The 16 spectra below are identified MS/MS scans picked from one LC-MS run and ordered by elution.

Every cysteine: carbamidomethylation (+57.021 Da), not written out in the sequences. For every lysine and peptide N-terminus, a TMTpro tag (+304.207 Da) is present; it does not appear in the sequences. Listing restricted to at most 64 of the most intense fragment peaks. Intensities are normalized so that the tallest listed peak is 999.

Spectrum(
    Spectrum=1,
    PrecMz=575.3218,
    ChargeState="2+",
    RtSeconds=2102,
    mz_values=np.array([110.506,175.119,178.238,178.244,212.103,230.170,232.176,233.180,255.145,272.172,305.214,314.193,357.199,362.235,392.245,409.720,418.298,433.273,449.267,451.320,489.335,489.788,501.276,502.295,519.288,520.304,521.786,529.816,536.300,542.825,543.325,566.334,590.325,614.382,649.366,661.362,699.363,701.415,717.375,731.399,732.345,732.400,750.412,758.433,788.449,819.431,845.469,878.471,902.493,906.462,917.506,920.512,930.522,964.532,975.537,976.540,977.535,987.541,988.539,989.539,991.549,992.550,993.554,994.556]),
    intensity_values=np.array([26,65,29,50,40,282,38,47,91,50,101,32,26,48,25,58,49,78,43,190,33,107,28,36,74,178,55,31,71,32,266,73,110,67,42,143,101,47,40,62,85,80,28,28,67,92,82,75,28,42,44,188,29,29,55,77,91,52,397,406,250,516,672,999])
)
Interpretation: IACTQPR
Posterior probability: 90%
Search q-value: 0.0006
Protein match: Pre-mRNA-splicing factor ATP-dependent RNA helicase DHX16 (DHX16, O60231)
Measured neutral mass: 1148.629 Da
Peaks accounted for: y1 = 175.119; y2-NH3 = 255.145; y2 = 272.172; cleaved tag = 305.214; b1 = 418.298; b2 = 489.335; y4 = 501.276; b3 = 649.366; y6 = 732.345; b4-H2O = 732.400; b4 = 750.412; b5 = 878.471

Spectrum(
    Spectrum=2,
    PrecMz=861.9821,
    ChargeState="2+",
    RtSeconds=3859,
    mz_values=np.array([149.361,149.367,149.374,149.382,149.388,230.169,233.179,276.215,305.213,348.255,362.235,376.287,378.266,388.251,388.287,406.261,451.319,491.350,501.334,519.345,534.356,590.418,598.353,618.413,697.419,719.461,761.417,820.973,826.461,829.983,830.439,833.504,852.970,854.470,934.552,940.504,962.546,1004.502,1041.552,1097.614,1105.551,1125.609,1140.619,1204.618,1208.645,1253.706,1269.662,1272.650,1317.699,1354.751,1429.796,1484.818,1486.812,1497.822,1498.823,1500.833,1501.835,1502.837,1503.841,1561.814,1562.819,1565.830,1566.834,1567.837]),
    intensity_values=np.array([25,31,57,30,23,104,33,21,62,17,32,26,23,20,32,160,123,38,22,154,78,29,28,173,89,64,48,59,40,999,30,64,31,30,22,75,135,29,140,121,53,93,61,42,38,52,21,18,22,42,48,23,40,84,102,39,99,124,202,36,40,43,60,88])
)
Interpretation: TIVTNEYM[Oxidation]K
Posterior probability: 99%
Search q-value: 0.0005
Protein match: Phosphatidylinositol transfer protein beta isoform (PITPNB, P48739)
Measured neutral mass: 1721.950 Da
Peaks accounted for: cleaved tag = 305.213; a1 = 378.266; b1 = 406.261; y1 = 451.319; a2 = 491.350; b2-H2O = 501.334; b2 = 519.345; y2-CH4SO = 534.356; a3 = 590.418; y2 = 598.353; b3 = 618.413; y3-CH4SO = 697.419; b4 = 719.461; y3 = 761.417; y4-CH4SO = 826.461; precursor-CH4SO++ = 829.983; b5 = 833.504; precursor-H2O++ = 852.970; a6 = 934.552; y5-CH4SO = 940.504; b6 = 962.546; y5 = 1004.502; y6-CH4SO = 1041.552; a7 = 1097.614; y6 = 1105.551; b7 = 1125.609; y7-CH4SO = 1140.619; y7 = 1204.618; b8-CH4SO = 1208.645; y8-CH4SO = 1253.706; b8 = 1272.650; y8 = 1317.699

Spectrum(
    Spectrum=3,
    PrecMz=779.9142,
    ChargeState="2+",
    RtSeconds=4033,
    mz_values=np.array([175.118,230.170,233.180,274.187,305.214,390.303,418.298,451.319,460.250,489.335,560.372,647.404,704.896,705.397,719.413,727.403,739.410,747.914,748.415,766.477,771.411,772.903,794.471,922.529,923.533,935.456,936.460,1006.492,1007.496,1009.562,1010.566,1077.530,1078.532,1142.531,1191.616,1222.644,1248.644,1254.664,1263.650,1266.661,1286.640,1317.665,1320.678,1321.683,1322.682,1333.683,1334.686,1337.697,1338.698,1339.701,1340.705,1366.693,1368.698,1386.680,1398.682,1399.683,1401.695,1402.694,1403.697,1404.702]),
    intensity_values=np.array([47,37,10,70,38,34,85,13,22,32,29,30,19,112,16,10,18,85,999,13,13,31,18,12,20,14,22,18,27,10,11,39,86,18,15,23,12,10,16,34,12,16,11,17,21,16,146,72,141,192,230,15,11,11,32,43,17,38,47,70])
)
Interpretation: LAASFQSM[Oxidation]EVR
Posterior probability: 90%
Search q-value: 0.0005
Measured neutral mass: 1557.814 Da
Peaks accounted for: y1 = 175.118; y2 = 274.187; cleaved tag = 305.214; a1 = 390.303; b1 = 418.298; b2 = 489.335; b3 = 560.372; b4 = 647.404; precursor-CH4SO++ = 747.914; a5 = 766.477; b5 = 794.471; b6 = 922.529; y8-CH4SO = 935.456; y9-CH4SO = 1006.492; b7 = 1009.562; b7 iso1 = 1010.566; y10-CH4SO = 1077.530; b10-H2O = 1366.693

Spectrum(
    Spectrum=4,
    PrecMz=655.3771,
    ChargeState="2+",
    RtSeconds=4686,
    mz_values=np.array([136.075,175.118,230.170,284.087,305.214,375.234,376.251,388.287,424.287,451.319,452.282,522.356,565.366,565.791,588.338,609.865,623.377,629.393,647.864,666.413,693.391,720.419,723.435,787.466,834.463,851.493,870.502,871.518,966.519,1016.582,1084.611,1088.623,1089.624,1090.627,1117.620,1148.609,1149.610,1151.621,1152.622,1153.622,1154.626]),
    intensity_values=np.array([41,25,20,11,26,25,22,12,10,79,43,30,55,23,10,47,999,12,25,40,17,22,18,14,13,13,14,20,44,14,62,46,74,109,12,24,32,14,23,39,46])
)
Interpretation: AM[Oxidation]AVLESLR
Posterior probability: 90%
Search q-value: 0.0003
Protein match: Glutamine--tRNA ligase (QARS1, P47897)
Measured neutral mass: 1308.740 Da
Peaks accounted for: y1 = 175.118; cleaved tag = 305.214; y3 = 375.234; b1 = 376.251; precursor-CH4SO++ = 623.377; b4-CH4SO = 629.393; b4 = 693.391; y7 = 787.466; y8-CH4SO = 870.502; b6-CH4SO = 871.518; b8-H2O = 1117.620

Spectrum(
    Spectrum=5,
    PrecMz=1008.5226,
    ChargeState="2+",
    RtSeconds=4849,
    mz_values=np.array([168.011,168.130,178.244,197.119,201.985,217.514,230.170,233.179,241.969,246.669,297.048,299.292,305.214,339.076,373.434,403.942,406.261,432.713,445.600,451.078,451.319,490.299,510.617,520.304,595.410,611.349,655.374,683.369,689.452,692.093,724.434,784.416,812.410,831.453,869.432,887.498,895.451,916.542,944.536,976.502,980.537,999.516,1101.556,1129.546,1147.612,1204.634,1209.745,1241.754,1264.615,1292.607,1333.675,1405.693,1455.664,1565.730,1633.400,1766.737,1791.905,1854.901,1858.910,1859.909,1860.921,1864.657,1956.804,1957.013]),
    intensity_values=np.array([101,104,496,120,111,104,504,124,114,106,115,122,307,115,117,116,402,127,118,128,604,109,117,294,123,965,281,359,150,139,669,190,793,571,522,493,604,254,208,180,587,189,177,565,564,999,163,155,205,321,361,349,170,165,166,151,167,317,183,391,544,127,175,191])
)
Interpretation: TNYEGPYYICK
Posterior probability: 99%
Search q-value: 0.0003
Protein match: Zinc finger CCCH domain-containing protein 7A (ZC3H7A, Q8IWR0)
Measured neutral mass: 2015.031 Da
Peaks accounted for: cleaved tag = 305.214; b1 = 406.261; y1 = 451.319; b2 = 520.304; y2 = 611.349; a3 = 655.374; b3 = 683.369; y3 = 724.434; a4 = 784.416; b4 = 812.410; b5 = 869.432; y4 = 887.498; precursor-H2O++ = 999.516; a7 = 1101.556; b7 = 1129.546; y6 = 1147.612; y7 = 1204.634; a8 = 1264.615; b8 = 1292.607; y8 = 1333.675; b9 = 1405.693; b10 = 1565.730

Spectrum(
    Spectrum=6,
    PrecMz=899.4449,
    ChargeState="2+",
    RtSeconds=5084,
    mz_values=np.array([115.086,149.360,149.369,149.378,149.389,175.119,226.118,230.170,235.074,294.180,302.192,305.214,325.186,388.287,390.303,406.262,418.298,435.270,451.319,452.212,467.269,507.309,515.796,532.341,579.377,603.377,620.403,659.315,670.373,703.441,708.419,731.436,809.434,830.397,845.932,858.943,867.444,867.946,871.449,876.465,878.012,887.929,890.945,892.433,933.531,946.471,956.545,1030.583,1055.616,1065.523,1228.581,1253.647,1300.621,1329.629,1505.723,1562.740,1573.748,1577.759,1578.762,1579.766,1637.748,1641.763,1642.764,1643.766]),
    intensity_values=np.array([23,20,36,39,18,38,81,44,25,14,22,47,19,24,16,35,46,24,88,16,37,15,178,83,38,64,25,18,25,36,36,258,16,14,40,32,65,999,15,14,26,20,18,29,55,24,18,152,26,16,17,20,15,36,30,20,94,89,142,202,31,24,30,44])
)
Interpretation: TTYCLGM[Oxidation]SEFLR
Posterior probability: 90%
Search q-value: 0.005
Protein match: GPN-loop GTPase 2 (GPN2, Q9H9Y4)
Measured neutral mass: 1796.875 Da
Peaks accounted for: y1 = 175.119; cleaved tag = 305.214; b1 = 406.262; y3 = 435.270; b2 = 507.309; b3 = 670.373; b4 = 830.397; precursor-CH4SO++ = 867.444

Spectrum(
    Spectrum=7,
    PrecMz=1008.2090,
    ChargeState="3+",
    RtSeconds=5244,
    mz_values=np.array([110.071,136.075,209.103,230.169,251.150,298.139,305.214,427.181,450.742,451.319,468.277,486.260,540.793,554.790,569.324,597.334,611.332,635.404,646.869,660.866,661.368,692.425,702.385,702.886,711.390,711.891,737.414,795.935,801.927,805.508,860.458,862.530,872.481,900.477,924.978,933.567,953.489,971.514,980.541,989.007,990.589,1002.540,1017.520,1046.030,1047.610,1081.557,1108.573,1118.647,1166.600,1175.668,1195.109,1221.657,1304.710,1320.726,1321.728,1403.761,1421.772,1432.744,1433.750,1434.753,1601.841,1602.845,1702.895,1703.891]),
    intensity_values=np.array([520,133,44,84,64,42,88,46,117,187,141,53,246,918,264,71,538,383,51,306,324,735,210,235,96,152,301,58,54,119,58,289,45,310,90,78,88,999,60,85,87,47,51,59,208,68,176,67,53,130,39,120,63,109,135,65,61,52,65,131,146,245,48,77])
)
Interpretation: YTPAYAHLVTPAEEGAGGAGLGPSK
Posterior probability: 99%
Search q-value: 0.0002
Protein match: Peroxisomal targeting signal 1 receptor (PEX5, P50542)
Measured neutral mass: 3021.605 Da
Peaks accounted for: imm(H) = 110.071; imm(Y) = 136.075; internal-AH = 209.103; internal-HL = 251.150; internal-PAE = 298.139; cleaved tag = 305.214; internal-PAEE = 427.181; y1 = 451.319; b1 = 468.277; b7++ = 554.790; b2 = 569.324; b8++ = 611.332; y3 = 635.404; b9++ = 660.866; b9++ iso1 = 661.368; y4 = 692.425; b10-H2O++ = 702.385; b10-H2O++ iso1 = 702.886; b10++ = 711.390; b10++ iso1 = 711.891; b4 = 737.414; y5 = 805.508; y6 = 862.530; a5 = 872.481; b5 = 900.477; y7 = 933.567; b6 = 971.514; y8 = 990.589; precursor-NH3+++ = 1002.540; y9 = 1047.610; b7 = 1108.573; y10 = 1118.647; y11 = 1175.668; b8 = 1221.657; y12 = 1304.710; b9 = 1320.726; b9 iso1 = 1321.728; b10-H2O = 1403.761; b10 = 1421.772; y13 = 1433.750; y15 = 1601.841; y15 iso1 = 1602.845; y16 = 1702.895; y16 iso1 = 1703.891

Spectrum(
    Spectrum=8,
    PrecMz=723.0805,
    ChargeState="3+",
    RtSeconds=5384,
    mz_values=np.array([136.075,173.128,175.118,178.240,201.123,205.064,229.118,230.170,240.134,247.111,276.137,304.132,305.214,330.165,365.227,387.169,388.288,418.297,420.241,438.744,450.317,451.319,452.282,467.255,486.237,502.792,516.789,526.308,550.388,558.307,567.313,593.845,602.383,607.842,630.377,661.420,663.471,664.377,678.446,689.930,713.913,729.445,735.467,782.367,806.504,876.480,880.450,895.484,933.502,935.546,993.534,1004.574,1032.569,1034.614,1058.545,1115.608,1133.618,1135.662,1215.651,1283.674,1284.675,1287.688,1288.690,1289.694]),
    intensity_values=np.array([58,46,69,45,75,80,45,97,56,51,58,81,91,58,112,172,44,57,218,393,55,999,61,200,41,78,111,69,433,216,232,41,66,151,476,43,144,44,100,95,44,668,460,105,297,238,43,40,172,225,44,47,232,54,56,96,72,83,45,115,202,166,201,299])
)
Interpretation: DPIVM[Oxidation]GVTVEAGQVK
Posterior probability: 99%
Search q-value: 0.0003
Protein match: Eukaryotic translation initiation factor 5B (EIF5B, O60841)
Measured neutral mass: 2166.220 Da
Peaks accounted for: internal-VT-CO = 173.128; internal-VT = 201.123; internal-M[Oxidation]G = 205.064; internal-VE = 229.118; internal-VM[Oxidation] = 247.111; internal-VM[Oxidation]G = 304.132; cleaved tag = 305.214; internal-TVE = 330.165; b1 = 420.241; y1 = 451.319; y2 = 550.388; a3 = 602.383; b3 = 630.377; y3-NH3 = 661.420; y3 = 678.446; b4 = 729.445; y4 = 735.467; y5 = 806.504; b5 = 876.480; b6 = 933.502; y6 = 935.546; a7 = 1004.574; b7 = 1032.569; y7 = 1034.614; b8-H2O = 1115.608; b8 = 1133.618; y8 = 1135.662

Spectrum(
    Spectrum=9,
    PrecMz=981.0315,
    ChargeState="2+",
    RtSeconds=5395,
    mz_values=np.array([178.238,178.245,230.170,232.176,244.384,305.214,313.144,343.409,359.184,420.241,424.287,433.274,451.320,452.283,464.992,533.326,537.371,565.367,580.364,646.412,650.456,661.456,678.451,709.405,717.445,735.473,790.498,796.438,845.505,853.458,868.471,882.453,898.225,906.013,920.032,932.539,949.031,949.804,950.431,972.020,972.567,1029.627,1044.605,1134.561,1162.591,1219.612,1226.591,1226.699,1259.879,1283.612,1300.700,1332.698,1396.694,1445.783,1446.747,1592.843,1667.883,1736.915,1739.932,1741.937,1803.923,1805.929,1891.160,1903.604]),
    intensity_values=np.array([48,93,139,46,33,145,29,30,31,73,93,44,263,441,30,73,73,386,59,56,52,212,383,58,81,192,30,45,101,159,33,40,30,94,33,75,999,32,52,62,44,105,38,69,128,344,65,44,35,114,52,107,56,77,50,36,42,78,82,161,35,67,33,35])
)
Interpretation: FLLGPM[Oxidation]EGSEEK
Posterior probability: 99%
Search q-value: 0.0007
Protein match: Pseudouridylate synthase TRUB2, mitochondrial (TRUB2, O95900)
Measured neutral mass: 1960.048 Da
Peaks accounted for: cleaved tag = 305.214; a1 = 424.287; y1 = 451.320; b1 = 452.283; a2 = 537.371; b2 = 565.367; y2 = 580.364; a3 = 650.456; b3 = 678.451; y3 = 709.405; b4 = 735.473; y4 = 796.438; y5 = 853.458; precursor-CH4SO++ = 949.031; precursor-H2O++ = 972.020; b7-CH4SO = 1044.605; y8-CH4SO = 1162.591; y9-CH4SO = 1219.612; y8 = 1226.591; y9 = 1283.612; y10-CH4SO = 1332.698; y10 = 1396.694; y11-CH4SO = 1445.783; b11-CH4SO = 1446.747

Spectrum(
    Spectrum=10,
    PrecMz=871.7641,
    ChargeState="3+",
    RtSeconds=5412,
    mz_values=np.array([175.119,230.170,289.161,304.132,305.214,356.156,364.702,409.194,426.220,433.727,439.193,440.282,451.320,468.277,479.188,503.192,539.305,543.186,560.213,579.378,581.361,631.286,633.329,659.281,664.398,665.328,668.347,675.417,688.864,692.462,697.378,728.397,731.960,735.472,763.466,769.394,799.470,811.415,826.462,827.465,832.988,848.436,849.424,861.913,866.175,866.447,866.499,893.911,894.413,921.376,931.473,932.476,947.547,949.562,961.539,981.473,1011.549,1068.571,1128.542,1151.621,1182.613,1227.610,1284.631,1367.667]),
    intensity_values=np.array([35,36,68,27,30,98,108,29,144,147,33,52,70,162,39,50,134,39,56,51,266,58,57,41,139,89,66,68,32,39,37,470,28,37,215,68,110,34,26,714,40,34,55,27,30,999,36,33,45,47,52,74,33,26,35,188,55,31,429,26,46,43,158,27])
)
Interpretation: YIM[Oxidation]VPSGNM[Oxidation]GVFDPTEIHNR
Posterior probability: 99%
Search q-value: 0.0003
Protein match: Protein cornichon homolog 4 (CNIH4, Q9P003)
Measured neutral mass: 2612.270 Da
Peaks accounted for: y1 = 175.119; y2 = 289.161; internal-M[Oxidation]GV = 304.132; cleaved tag = 305.214; internal-PSGN = 356.156; y3-NH3 = 409.194; y3 = 426.220; y7++ = 433.727; a1 = 440.282; b1 = 468.277; internal-PSGNM[Oxidation] = 503.192; y4 = 539.305; internal-PSGNM[Oxidation]G = 560.213; b2 = 581.361; b3-CH4SO = 664.398; y5 = 668.347; b3 = 728.397; b4-CH4SO = 763.466; y6 = 769.394; a4 = 799.470; b4 = 827.465; y7-H2O = 848.436; y7-NH3 = 849.424; y16-CH4SO++ = 861.913; y7 = 866.447; y16++ = 893.911; y16++ iso1 = 894.413; b6-CH4SO = 947.547; y8 = 981.473; b6 = 1011.549; b7 = 1068.571; y9 = 1128.542; b8 = 1182.613; y10 = 1227.610; y11 = 1284.631; y12-CH4SO = 1367.667

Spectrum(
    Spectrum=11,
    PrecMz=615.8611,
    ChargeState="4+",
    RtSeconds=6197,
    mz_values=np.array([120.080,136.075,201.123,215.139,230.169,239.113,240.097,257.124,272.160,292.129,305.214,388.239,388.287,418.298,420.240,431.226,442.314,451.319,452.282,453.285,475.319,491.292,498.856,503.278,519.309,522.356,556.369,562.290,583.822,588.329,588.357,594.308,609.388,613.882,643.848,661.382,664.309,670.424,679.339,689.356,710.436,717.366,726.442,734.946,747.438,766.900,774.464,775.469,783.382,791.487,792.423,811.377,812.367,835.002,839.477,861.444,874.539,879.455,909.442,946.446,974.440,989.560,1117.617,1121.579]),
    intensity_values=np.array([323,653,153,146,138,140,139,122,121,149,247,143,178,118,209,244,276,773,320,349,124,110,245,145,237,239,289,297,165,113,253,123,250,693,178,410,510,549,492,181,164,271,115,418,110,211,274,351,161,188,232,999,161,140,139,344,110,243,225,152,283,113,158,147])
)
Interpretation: DVCISLEIDDLKK
Posterior probability: 99%
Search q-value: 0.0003
Protein match: Eukaryotic translation initiation factor 3 subunit J (EIF3J, O75822)
Measured neutral mass: 2459.415 Da
Peaks accounted for: cleaved tag = 305.214; b1 = 420.240; y2++ = 442.314; y1 = 451.319; y3++ = 498.856; b2 = 519.309; y4++ = 556.369; y5++ = 613.882; y6++ = 670.424; b3 = 679.339; y7++ = 734.946; y8++ = 791.487; b4 = 792.423; y9++ = 835.002; b5-H2O = 861.444; b5 = 879.455; b7 = 1121.579

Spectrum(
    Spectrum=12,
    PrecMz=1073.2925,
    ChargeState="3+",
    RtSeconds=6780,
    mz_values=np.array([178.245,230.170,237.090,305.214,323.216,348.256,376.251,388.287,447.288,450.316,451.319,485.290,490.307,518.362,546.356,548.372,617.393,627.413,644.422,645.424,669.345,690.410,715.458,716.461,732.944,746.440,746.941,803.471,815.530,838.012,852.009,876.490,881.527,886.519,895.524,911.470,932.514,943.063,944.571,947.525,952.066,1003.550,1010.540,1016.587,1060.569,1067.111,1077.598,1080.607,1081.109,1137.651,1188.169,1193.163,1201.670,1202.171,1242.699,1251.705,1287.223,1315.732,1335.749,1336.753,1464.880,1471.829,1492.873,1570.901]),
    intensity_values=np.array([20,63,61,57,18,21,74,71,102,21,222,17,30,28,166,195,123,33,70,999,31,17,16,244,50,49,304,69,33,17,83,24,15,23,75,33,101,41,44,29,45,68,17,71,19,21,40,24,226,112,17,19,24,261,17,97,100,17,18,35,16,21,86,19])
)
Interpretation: AAVAWEAGKPLSIEEIEVAPPK
Posterior probability: 99%
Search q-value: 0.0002
Protein match: Alcohol dehydrogenase class-3 (ADH5, P11766)
Measured neutral mass: 3216.856 Da
Peaks accounted for: cleaved tag = 305.214; y3++ = 323.216; a1 = 348.256; b1 = 376.251; b2 = 447.288; y1 = 451.319; a3 = 518.362; b3 = 546.356; y2 = 548.372; b4 = 617.393; y3-H2O = 627.413; y3 = 645.424; internal-PLSIEE = 669.345; internal-EAGK = 690.410; y4 = 716.461; b9++ = 746.941; b5 = 803.471; y5 = 815.530; b11++ = 852.009; b12-H2O++ = 886.519; b12++ = 895.524; b6 = 932.514; b13-H2O++ = 943.063; y6 = 944.571; b13++ = 952.066; b7 = 1003.550; b14++ = 1016.587; b8 = 1060.569; b15++ = 1081.109; b16++ = 1137.651; b17-H2O++ = 1193.163; b17++ = 1202.171; b18-H2O++ = 1242.699; b18++ = 1251.705; b19++ = 1287.223; y9 = 1315.732; b20++ = 1335.749; y19++ = 1336.753; a9 = 1464.880; b9 = 1492.873

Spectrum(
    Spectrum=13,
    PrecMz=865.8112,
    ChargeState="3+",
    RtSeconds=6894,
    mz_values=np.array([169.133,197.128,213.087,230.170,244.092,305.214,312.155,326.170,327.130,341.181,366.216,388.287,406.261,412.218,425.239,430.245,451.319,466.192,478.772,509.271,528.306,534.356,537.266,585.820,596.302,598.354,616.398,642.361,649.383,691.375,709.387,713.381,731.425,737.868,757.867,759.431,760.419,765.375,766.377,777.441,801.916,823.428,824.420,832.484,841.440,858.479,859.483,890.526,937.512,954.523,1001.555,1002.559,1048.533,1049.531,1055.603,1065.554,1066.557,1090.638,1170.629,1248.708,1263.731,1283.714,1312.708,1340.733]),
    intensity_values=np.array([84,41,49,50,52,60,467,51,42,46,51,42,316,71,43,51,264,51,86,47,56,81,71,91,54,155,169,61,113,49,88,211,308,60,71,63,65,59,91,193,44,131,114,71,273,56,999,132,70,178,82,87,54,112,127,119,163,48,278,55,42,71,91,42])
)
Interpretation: TPLDQPVDIGTSLIQDM[Oxidation]K
Posterior probability: 99%
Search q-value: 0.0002
Protein match: Leucine-zipper-like transcriptional regulator 1 (LZTR1, Q8N653)
Measured neutral mass: 2594.412 Da
Peaks accounted for: internal-PV-CO = 169.133; internal-PV = 197.128; internal-DQ = 244.092; cleaved tag = 305.214; internal-PVD = 312.155; internal-PLD = 326.170; b1 = 406.261; y4-H2O++ = 412.218; internal-PVDI = 425.239; y1 = 451.319; y2-CH4SO = 534.356; y2 = 598.354; b3 = 616.398; y3-CH4SO = 649.383; y3 = 713.381; b4 = 731.425; y4-CH4SO = 777.441; y4-H2O = 823.428; y4-NH3 = 824.420; y4 = 841.440; b5 = 859.483; y5-CH4SO = 890.526; y5 = 954.523; b7 = 1055.603; y7-CH4SO = 1090.638; b8 = 1170.629; y9-CH4SO = 1248.708; b9 = 1283.714; y9 = 1312.708; b10 = 1340.733

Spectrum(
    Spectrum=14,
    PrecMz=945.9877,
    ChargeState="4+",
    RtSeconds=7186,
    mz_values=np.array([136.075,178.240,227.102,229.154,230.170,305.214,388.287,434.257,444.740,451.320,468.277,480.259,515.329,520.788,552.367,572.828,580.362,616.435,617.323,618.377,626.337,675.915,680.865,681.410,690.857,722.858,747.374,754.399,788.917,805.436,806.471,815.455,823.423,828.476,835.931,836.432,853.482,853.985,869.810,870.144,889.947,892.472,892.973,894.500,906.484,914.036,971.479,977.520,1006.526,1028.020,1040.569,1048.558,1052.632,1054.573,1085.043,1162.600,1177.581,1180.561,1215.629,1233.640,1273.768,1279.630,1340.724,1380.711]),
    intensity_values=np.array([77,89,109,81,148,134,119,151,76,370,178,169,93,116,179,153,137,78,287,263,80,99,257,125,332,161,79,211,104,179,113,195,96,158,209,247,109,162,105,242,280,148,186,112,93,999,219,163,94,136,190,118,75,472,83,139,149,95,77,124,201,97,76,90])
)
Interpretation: VVLHDGDPNEPVSDYINANIIM[Oxidation]PEFETK
Posterior probability: 99%
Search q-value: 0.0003
Protein match: Tyrosine-protein phosphatase non-receptor type 11 (PTPN11, Q06124)
Measured neutral mass: 3779.922 Da
Peaks accounted for: imm(Y) = 136.075; cleaved tag = 305.214; y1 = 451.320; b7++ = 520.788; y2 = 552.367; b3 = 616.435; b9++ = 626.337; y3 = 681.410; b10++ = 690.857; b12++ = 788.917; b13-H2O++ = 823.423; y4 = 828.476; b14++ = 889.947; b15++ = 971.479; b16++ = 1028.020; b7 = 1040.569; y6 = 1054.573; b17++ = 1085.043; b19++ = 1177.581; b10 = 1380.711

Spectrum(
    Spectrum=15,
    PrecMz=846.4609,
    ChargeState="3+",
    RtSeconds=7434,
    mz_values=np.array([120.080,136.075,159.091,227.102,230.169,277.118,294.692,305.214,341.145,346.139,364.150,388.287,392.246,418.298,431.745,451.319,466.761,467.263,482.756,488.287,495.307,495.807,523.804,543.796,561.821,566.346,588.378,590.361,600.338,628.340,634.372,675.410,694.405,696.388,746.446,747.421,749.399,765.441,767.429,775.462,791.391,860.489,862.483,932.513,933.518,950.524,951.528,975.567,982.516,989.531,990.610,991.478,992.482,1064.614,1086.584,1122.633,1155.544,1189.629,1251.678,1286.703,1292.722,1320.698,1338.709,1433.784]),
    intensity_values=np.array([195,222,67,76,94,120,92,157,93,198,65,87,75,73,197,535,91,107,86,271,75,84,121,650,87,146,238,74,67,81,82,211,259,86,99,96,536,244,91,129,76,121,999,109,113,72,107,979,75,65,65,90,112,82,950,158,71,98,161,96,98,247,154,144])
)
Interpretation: SLEDLIFESLPENASHK
Posterior probability: 99%
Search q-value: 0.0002
Protein match: Arginyl-tRNA--protein transferase 1 (ATE1, O95260)
Measured neutral mass: 2536.361 Da
Peaks accounted for: imm(F) = 120.080; internal-PE = 227.102; internal-FE = 277.118; y2++ = 294.692; cleaved tag = 305.214; internal-PEN = 341.145; internal-FES-H2O = 346.139; internal-FES = 364.150; b1 = 392.246; y1 = 451.319; y7++ = 543.796; y2 = 588.378; y8++ = 600.338; b3 = 634.372; y3 = 675.410; y4 = 746.446; b4 = 749.399; y5 = 860.489; b5 = 862.483; b6 = 975.567; y6 = 989.531; y7 = 1086.584; b7 = 1122.633; b8 = 1251.678; y9 = 1286.703; b9-H2O = 1320.698; b9 = 1338.709; b10-H2O = 1433.784

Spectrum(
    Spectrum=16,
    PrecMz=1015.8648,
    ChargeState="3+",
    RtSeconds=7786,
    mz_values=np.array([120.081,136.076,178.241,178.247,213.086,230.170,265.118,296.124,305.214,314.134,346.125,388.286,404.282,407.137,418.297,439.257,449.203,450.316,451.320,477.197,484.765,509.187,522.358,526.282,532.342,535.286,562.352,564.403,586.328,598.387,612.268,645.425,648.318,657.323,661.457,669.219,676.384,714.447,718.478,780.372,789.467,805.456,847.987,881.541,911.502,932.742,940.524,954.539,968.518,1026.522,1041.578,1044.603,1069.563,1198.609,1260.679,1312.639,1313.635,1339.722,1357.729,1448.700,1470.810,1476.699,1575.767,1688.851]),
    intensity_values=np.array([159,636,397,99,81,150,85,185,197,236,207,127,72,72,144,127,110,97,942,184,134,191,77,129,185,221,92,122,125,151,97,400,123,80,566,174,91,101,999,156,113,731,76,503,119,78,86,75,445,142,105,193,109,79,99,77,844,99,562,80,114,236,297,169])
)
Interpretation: LNICYTEDYVLPSEYYGPLK
Posterior probability: 99%
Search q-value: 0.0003
Protein match: Ras GTPase-activating protein 2 (RASA2, Q15283)
Measured neutral mass: 3044.573 Da
Peaks accounted for: imm(Y) = 136.076; internal-YT = 265.118; internal-PSE-H2O = 296.124; cleaved tag = 305.214; internal-PSE = 314.134; internal-TED = 346.125; b1 = 418.297; y1 = 451.320; internal-PSEY = 477.197; internal-YTED = 509.187; b2 = 532.342; y2 = 564.403; b3 = 645.425; y3 = 661.457; y4 = 718.478; b4 = 805.456; y5 = 881.541; a5 = 940.524; b5 = 968.518; a6 = 1041.578; y6 = 1044.603; b6 = 1069.563; b7 = 1198.609; y8 = 1260.679; b8 = 1313.635; y9-H2O = 1339.722; y9 = 1357.729; a9 = 1448.700; y10 = 1470.810; b9 = 1476.699; b10 = 1575.767; b11 = 1688.851

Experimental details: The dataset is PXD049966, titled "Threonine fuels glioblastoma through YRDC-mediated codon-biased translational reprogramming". Derived from Homo sapiens. The sample: strain: GSC456; material: glioblastoma stem cells; health: glioblastoma; fraction: 04. Protein cleavage by trypsin. Fragmentation: HCD; instrument: Orbitrap Fusion Lumos.